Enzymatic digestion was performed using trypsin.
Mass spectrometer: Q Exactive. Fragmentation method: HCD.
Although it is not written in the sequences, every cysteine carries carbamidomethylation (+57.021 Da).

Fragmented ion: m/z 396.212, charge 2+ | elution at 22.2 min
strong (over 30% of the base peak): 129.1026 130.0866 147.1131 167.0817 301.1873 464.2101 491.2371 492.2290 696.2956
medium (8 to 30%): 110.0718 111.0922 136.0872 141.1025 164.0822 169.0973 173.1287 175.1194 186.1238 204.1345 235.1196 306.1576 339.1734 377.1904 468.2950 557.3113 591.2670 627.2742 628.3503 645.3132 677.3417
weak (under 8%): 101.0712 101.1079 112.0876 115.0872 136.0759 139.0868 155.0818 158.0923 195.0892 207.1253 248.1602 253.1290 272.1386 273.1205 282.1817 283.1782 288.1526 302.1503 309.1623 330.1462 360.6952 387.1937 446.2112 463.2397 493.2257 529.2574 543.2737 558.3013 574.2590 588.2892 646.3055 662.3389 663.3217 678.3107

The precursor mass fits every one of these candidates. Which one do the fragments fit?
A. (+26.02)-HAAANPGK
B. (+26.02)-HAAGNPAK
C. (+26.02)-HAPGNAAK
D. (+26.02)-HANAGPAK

The answer is A. Totals of matched b and y ions: 11 for A, 7 for B, 6 for C and 6 for D.

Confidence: 85%
Ion assignments:
m/z 101.11: imm K
m/z 110.07: imm H
m/z 129.10: y1-H2O
m/z 130.09: y1-NH3
m/z 136.09: a1
m/z 147.11: y1
m/z 155.08: internal-PG
m/z 164.08: b1
m/z 186.12: y2-H2O
m/z 204.13: y2
m/z 207.13: a2
m/z 235.12: b2
m/z 283.18: y3-H2O
m/z 301.19: y3
m/z 306.16: b3
m/z 377.19: b4
m/z 463.24: a5
m/z 491.24: b5
m/z 557.31: y6
m/z 588.29: b6
m/z 645.31: b7